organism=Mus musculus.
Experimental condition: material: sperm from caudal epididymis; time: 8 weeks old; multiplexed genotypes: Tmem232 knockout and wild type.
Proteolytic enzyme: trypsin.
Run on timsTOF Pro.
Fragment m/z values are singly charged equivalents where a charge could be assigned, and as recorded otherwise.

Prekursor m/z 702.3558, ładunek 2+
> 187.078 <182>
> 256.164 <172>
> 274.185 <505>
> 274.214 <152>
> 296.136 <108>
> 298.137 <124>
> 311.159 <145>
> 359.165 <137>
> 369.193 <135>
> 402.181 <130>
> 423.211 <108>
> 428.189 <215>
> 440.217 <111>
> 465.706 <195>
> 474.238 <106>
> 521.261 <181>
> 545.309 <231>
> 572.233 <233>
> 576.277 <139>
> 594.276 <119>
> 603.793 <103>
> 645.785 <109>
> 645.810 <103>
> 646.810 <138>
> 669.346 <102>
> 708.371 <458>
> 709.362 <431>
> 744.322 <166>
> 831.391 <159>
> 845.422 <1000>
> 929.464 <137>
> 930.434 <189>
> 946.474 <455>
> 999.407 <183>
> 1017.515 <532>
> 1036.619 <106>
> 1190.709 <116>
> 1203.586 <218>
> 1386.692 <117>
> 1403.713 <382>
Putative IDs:
#1 LSWATHYVGDVR [99%]
PTMs: none; Formula: C64H94N18O18; Protein: FAD-dependent oxidoreductase domain-containing protein 2 (Foxred2, Q3USW5); Observed mass: 1402.697 Da
Assignments: {"274.185": "y2+", "369.193": "b3-H2O+", "423.211": "y7++", "545.309": "y5+", "645.810": "y11++", "708.371": "y6+", "845.422": "y7+", "929.464": "y8-NH3+", "946.474": "y8+", "1017.515": "y9+", "1203.586": "y10+"}